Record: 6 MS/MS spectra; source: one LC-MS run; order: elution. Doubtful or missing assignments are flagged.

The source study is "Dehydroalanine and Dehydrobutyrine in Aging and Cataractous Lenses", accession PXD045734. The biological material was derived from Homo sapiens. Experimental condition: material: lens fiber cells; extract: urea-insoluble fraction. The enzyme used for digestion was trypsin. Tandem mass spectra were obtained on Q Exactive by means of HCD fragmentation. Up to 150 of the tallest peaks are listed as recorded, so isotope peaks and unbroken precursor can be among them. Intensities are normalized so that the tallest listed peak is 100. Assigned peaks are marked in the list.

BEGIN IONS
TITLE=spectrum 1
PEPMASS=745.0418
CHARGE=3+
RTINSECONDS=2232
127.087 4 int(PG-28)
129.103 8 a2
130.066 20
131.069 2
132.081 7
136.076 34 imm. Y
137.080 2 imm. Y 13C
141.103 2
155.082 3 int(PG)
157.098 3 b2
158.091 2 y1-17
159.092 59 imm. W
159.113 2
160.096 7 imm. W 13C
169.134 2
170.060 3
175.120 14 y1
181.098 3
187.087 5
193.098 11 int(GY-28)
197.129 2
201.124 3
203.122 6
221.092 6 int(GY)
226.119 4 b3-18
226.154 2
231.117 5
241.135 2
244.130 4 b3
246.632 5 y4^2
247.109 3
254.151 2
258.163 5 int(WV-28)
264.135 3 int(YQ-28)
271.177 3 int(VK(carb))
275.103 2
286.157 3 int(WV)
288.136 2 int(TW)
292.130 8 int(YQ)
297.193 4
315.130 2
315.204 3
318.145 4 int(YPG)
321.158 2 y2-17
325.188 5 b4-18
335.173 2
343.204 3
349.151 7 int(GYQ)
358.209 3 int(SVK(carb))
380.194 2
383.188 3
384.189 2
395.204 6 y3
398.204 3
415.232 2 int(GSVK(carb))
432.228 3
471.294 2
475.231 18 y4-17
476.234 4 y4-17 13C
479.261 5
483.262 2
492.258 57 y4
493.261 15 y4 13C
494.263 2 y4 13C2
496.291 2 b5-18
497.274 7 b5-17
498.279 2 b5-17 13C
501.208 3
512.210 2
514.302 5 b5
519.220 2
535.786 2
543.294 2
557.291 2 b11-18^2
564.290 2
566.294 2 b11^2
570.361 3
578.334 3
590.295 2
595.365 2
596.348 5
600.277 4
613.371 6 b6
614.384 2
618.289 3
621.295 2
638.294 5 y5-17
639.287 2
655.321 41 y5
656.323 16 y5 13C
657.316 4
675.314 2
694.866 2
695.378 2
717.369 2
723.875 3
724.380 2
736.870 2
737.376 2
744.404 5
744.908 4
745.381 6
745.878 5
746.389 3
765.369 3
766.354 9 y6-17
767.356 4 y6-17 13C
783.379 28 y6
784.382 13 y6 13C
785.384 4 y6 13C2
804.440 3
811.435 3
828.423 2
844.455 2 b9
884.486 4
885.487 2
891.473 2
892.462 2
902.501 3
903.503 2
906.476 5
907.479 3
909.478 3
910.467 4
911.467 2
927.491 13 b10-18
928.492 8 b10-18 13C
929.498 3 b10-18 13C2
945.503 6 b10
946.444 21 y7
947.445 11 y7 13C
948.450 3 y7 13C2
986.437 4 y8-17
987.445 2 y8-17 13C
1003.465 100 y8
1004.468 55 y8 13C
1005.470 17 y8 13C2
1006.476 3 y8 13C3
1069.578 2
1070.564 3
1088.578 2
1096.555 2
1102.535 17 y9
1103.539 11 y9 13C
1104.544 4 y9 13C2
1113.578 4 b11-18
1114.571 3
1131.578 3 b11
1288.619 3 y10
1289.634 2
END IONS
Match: VGSVK(carb)VSSGTWVGYQYPGYR
Estimated confidence: 90%
Molecular formula: C102H149N27O30

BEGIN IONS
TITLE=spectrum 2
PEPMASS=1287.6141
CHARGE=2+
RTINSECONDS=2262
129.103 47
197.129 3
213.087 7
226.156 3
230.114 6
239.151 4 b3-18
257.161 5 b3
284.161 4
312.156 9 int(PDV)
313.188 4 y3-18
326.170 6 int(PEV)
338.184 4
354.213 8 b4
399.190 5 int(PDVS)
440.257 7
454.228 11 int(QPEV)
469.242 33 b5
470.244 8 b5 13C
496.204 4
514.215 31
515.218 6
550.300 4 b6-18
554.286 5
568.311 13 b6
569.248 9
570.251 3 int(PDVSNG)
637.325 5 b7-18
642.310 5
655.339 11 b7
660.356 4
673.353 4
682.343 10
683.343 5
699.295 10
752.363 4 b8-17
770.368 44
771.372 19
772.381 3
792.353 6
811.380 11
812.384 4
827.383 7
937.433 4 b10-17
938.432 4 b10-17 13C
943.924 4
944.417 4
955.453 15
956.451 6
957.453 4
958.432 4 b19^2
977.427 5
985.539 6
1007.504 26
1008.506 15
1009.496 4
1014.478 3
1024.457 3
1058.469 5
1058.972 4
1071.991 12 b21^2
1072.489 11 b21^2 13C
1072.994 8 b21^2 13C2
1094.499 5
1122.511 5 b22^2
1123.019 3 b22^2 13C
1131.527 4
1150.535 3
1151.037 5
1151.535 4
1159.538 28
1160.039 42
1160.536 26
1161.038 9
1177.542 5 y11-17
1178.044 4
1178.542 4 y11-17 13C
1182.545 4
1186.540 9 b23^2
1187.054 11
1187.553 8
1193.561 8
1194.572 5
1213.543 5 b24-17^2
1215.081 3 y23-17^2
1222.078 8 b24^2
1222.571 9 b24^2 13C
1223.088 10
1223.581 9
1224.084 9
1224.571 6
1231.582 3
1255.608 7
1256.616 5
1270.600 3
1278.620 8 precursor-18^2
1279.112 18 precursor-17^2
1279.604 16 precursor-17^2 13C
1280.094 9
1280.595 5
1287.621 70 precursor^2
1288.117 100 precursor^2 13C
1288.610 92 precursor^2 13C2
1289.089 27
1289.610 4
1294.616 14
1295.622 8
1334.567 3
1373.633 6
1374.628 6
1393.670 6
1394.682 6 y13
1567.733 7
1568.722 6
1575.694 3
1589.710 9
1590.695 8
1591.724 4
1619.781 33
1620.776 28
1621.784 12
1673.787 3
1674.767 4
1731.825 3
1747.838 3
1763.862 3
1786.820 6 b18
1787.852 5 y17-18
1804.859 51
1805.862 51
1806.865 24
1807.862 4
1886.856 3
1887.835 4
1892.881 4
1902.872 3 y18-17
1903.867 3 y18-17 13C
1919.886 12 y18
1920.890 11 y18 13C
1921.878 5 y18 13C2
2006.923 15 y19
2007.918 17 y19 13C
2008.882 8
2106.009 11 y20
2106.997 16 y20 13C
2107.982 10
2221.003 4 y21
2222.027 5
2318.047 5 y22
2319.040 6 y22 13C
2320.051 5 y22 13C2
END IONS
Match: GAKPDVSNGQPEVTGEPVELNTQAL, carrying an aluminium ion in place of three protons (+23.958 Da) at an undetermined site
Estimated confidence: 90%

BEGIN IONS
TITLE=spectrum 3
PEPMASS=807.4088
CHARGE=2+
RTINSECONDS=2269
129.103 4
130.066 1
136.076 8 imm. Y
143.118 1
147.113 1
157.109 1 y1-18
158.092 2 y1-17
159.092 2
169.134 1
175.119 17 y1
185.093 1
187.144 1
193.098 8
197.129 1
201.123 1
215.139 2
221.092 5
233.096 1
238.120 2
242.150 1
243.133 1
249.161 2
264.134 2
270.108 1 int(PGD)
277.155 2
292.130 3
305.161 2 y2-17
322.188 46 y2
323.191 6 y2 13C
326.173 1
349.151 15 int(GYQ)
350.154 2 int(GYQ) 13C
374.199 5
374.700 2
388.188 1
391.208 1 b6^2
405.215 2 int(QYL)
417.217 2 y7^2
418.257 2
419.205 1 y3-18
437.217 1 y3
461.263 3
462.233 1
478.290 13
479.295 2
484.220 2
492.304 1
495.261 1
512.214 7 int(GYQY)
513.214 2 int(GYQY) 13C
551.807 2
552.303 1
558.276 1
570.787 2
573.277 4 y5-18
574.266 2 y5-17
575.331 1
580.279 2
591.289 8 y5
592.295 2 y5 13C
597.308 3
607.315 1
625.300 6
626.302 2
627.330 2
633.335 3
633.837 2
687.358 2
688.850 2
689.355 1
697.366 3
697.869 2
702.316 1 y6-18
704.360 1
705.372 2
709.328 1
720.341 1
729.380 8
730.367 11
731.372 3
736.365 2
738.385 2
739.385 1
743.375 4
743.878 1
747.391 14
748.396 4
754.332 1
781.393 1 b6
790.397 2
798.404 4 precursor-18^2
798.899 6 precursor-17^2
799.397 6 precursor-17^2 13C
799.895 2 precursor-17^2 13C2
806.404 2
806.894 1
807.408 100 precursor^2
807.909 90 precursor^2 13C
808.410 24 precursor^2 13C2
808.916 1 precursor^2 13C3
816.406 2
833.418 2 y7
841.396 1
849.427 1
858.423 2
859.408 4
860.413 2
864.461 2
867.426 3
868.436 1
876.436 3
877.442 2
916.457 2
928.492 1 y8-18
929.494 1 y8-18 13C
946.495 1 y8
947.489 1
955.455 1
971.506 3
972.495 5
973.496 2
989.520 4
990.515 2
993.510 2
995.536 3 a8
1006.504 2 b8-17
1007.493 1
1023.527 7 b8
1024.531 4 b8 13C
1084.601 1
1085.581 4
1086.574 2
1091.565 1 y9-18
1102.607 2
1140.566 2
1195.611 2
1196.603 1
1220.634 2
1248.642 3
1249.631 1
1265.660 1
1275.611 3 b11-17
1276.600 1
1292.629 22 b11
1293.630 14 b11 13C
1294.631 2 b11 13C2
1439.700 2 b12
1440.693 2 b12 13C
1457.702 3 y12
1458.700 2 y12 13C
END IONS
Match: RGYQYLLEPGDFR
Estimated confidence: 99%
Molecular formula: C74H108N20O21
Termini: one end was not made by the enzyme

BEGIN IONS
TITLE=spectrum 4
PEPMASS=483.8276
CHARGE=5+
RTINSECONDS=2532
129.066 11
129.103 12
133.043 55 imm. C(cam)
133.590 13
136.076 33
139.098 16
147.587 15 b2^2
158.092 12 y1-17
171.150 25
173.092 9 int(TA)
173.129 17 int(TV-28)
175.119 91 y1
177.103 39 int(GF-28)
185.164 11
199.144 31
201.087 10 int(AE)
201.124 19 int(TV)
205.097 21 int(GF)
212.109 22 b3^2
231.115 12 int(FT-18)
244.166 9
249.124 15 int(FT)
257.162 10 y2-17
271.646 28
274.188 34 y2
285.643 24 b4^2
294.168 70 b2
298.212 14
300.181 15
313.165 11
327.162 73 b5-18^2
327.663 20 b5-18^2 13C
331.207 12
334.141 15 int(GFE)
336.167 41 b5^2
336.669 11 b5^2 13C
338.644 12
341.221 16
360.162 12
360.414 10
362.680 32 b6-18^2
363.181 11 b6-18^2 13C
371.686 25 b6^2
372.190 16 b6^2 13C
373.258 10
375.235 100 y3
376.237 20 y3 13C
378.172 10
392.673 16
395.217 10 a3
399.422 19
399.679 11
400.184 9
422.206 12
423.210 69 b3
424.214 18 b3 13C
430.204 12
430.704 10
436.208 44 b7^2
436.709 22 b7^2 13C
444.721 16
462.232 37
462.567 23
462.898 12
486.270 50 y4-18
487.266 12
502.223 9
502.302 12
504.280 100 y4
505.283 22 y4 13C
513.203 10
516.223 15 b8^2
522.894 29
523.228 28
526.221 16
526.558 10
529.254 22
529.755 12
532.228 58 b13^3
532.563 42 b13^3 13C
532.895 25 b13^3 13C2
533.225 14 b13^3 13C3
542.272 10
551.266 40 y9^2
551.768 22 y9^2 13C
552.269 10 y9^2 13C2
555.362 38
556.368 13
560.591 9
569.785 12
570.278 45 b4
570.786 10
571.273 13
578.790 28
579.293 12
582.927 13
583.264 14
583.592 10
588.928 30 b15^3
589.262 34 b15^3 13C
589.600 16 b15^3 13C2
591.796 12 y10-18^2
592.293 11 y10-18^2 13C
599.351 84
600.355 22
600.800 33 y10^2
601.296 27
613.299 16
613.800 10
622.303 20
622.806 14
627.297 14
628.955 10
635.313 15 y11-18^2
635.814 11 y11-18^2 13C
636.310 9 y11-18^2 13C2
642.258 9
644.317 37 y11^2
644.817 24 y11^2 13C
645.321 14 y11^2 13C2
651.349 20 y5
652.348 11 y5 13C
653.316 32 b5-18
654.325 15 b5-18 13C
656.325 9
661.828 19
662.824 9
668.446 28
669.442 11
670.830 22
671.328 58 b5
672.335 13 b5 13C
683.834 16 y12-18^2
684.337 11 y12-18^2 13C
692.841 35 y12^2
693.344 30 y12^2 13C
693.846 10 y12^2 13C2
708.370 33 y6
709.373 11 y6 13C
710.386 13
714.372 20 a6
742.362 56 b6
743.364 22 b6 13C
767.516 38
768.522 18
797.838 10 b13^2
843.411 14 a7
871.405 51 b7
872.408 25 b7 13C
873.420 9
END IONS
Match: RHEFTAEC(cam)PSVLELGFETVR + a calcium ion in place of two protons (+37.947 Da) (site open)
Estimated confidence: 90%

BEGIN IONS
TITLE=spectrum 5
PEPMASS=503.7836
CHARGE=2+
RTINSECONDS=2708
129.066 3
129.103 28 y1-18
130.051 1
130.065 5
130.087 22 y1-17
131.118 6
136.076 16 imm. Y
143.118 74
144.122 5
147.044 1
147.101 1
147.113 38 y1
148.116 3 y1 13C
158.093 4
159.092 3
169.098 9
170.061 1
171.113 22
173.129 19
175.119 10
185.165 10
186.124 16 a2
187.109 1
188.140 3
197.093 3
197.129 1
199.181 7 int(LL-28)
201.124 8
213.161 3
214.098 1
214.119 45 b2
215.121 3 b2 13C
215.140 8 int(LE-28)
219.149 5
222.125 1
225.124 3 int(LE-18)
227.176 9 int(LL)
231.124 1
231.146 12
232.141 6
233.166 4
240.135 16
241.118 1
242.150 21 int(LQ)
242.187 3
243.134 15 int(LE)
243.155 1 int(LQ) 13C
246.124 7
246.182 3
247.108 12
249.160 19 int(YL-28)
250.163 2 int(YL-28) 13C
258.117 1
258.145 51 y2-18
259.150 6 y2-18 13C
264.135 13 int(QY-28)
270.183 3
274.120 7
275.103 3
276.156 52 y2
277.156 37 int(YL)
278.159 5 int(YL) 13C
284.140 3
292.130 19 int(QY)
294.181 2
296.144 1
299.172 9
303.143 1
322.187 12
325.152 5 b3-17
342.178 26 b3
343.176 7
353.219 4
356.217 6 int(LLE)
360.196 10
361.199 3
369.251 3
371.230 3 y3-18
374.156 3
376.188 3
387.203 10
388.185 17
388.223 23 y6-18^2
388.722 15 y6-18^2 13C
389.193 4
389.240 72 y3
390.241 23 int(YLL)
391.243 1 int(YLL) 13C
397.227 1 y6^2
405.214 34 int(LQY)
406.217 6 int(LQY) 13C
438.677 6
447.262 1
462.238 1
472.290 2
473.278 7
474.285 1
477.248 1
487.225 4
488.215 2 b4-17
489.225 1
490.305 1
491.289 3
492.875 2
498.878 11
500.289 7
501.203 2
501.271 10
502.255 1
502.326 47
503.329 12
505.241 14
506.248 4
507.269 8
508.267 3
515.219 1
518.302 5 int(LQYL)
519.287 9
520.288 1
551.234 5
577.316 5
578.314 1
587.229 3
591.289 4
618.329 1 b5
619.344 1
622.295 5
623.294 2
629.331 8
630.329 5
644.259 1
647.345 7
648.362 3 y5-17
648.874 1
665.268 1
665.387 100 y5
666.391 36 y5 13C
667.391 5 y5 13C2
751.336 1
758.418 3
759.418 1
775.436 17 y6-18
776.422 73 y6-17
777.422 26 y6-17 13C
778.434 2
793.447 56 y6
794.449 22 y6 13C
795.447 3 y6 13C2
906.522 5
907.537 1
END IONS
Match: (carb)-GLQYLLEK
Estimated confidence: 75%
Next best: something unlisted - 25%

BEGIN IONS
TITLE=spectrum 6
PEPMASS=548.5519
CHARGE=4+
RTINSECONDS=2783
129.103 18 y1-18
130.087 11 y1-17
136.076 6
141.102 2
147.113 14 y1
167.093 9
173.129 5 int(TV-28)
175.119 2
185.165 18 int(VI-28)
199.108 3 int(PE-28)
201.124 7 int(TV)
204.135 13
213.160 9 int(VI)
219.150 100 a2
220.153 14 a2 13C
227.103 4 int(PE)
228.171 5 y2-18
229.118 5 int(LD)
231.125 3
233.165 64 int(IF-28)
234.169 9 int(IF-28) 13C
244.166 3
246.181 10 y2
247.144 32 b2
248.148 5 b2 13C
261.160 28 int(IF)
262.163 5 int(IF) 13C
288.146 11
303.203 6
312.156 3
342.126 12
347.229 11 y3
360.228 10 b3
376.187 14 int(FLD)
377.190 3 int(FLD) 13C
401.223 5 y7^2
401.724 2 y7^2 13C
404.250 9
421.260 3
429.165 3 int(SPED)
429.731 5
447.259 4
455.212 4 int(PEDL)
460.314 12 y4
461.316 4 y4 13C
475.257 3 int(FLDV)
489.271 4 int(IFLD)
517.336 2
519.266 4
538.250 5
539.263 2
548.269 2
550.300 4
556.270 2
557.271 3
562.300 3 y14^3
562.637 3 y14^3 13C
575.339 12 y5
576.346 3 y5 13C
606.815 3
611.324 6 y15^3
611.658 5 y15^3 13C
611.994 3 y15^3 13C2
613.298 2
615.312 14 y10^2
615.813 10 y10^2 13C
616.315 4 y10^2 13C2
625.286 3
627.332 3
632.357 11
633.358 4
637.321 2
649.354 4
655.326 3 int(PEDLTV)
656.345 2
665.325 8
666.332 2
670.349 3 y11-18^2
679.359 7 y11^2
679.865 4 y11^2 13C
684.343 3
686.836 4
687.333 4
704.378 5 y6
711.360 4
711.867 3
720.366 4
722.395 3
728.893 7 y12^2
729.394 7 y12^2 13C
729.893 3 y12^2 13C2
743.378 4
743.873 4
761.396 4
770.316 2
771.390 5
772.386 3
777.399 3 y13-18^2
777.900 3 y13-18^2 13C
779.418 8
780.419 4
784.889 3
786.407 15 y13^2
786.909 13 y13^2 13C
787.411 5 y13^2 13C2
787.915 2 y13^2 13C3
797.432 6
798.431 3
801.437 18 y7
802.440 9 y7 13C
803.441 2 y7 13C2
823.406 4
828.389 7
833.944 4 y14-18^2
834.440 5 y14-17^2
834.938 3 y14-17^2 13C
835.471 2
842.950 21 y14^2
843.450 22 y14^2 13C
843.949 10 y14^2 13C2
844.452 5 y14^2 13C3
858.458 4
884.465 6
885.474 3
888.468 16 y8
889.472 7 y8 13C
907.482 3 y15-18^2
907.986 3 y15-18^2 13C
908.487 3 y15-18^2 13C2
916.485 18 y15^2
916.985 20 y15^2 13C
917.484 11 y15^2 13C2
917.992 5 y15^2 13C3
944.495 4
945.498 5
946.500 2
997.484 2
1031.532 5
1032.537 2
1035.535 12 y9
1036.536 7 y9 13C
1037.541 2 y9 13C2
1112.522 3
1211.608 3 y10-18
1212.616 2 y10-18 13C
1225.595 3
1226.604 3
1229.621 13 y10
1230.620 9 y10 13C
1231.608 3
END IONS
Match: FVIFLDVKH(cam)FSPEDLTVK
Estimated confidence: 75%
Next best: something unlisted - 25%